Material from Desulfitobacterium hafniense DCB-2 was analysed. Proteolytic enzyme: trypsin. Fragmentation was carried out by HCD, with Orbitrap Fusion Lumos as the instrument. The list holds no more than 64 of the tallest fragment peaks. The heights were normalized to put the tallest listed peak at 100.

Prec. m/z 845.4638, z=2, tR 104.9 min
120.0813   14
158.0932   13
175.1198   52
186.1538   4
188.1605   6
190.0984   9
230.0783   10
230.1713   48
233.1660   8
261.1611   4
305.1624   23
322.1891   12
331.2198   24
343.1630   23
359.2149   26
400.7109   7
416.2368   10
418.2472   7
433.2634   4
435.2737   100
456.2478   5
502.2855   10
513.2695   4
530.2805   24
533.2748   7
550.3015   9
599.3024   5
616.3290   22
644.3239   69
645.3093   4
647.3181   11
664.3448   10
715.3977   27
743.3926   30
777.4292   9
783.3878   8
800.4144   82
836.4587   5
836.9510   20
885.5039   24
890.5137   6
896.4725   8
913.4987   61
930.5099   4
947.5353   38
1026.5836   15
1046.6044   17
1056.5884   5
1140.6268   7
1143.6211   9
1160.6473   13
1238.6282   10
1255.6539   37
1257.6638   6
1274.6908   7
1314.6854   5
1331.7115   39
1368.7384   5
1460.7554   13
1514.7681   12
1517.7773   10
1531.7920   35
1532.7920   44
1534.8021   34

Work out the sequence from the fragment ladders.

The precursor at m/z 845.4638 with charge 2+ has a neutral mass of 1688.913 Da.

y ladder, read from the C-terminal end, beginning with water plus a proton (19.018):
y1 175.1198: +156.1020 = R
y2 322.1891: +147.0693 = F
y3 435.2737: +113.0846 = L/I
y4 550.3015: +115.0278 = D
y5 664.3448: +114.0433 = N
y6 777.4292: +113.0844 = L/I
y7 890.5137: +113.0845 = L/I
y8 947.5353: +57.0216 = G
y9 1046.6044: +99.0691 = V
y10 1160.6473: +114.0429 = N
y11 1274.6908: +114.0435 = N
y12 1331.7115: +57.0207 = G
Taking the last y ion from MH+ leaves 358.21 = E with the terminal +229.16

Here is the b series, read from the N-terminus and starting from a proton (1.007):
b1 359.2149: +358.2076 = E with the terminal +229.16
b2 416.2368: +57.0219 = G
b3 530.2805: +114.0437 = N
b4 644.3239: +114.0434 = N
b5 743.3926: +99.0687 = V
b6 800.4144: +57.0218 = G
b7 913.4987: +113.0843 = L/I
b8 1026.5836: +113.0849 = L/I
b9 1140.6268: +114.0432 = N
b10 1255.6539: +115.0271 = D
b11 1368.7384: +113.0845 = L/I
MH+ - H2O - last b ion: 303.17 = a gap that may be F + R (this step gives no order)

Peptide matched to the spectrum: [TMT6plex]-EGNNVGLINDLFR, computed mass 1688.905 Da. The mass differences alone cannot distinguish L from I.

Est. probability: 99%
Interpreted peaks: 175.1198 = y1 +R | 322.1891 = y2 +F | 435.2737 = y3 +L | 550.3015 = y4 +D | 664.3448 = y5 +N | 777.4292 = y6 +I | 890.5137 = y7 +L | 947.5353 = y8 +G | 1046.6044 = y9 +V | 1160.6473 = y10 +N | 1274.6908 = y11 +N | 1331.7115 = y12 +G | 359.2149 = b1 +[TMT6plex]-E | 416.2368 = b2 +G | 530.2805 = b3 +N | 644.3239 = b4 +N | 743.3926 = b5 +V | 800.4144 = b6 +G | 913.4987 = b7 +L | 1026.5836 = b8 +I | 1140.6268 = b9 +N | 1255.6539 = b10 +D | 1368.7384 = b11 +L | 158.0932 = y1-17 | 305.1624 = y2-17 | 418.2472 = y3-17 | 533.2748 = y4-17 | 647.3181 = y5-17 | 930.5099 = y8-17 | 1143.6211 = y10-17 | 1257.6638 = y11-17 | 1314.6854 = y12-17 | 783.3878 = b6-17 | 896.4725 = b7-17 | 1238.6282 = b10-17 | 331.2198 = a1 | 502.2855 = a3 | 616.3290 = a4 | 715.3977 = a5 | 885.5039 = a7 | 836.4587 = parent-18^2+ | 836.9510 = parent-17^2+ | 230.0783 = int. ND | 233.1660 = int. LF-28 | 261.1611 = int. LF | 343.1630 = int. IND | 456.2478 = int. LIND | 120.0813 = immonium F | 230.1713 = cleaved tag